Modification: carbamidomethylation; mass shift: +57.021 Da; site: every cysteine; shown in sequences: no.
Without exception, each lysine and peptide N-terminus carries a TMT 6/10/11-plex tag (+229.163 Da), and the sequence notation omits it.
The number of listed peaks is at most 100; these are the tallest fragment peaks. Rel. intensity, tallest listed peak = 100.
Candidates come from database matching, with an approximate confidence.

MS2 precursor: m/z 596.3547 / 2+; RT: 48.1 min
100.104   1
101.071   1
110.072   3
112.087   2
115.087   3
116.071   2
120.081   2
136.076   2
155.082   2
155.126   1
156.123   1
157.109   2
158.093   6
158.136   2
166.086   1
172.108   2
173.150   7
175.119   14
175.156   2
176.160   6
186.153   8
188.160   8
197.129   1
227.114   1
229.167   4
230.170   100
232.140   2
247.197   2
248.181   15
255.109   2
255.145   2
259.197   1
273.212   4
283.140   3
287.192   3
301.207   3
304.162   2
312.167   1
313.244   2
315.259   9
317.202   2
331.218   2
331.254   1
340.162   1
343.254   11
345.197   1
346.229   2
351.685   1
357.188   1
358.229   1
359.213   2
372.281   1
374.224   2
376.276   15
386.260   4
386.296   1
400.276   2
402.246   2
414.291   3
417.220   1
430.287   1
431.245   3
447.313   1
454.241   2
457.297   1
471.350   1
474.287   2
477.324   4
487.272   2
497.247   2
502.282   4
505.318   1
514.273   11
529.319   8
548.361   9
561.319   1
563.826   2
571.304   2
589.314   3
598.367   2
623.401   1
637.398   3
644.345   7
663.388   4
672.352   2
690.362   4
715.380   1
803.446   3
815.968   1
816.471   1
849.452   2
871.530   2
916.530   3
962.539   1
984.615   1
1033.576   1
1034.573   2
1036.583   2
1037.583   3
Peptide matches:
1. LADDATK, 98%
Modifications: only the fixed ones; Formula: C46[13C]8H92N10[15N]2O17; Intensity explained: 44%; Bonds covered: 6 of 6; Organism: Emiliania huxleyi; Neutral mass: 1190.695 Da; Order not shown by the fragments: none
Interpreted peaks:
cleaved tag: 230.170
y1: 376.276
b1: 343.254
a1: 315.259
y3: 548.361
b3: 529.319
b4: 644.345
y2: 477.324
y4: 663.388
b2: 414.291
y6: 849.452
b5: 715.380
a2: 386.296

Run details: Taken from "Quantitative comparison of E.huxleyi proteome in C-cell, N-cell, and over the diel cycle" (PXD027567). This one is from Emiliania huxleyi. Digestion protease: trypsin. Acquisition: HCD on Q Exactive HF.